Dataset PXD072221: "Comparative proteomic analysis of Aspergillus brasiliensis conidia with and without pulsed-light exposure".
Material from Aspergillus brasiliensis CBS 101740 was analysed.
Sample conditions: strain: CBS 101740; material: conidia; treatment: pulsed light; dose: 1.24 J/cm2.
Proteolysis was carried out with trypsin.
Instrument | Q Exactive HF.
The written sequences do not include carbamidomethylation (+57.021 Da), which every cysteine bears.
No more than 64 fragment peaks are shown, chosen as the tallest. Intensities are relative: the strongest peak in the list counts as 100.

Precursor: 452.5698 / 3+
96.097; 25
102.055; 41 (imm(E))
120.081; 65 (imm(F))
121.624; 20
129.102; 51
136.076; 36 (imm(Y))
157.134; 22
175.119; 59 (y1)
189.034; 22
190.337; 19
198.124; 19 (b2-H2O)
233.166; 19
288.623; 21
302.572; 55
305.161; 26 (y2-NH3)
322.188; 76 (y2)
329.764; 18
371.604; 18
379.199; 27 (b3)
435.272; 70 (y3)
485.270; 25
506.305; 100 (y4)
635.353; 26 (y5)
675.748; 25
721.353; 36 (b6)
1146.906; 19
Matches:
1) KSYINDEALFR: secure, 99%
Elemental formula: C61H94N16O19
Precursor mass error: -0.4 ppm
Intensity explained: 62%
Cleavages seen: 6 of 10
Residues whose order the peaks leave open: K1-Y3, I4-D6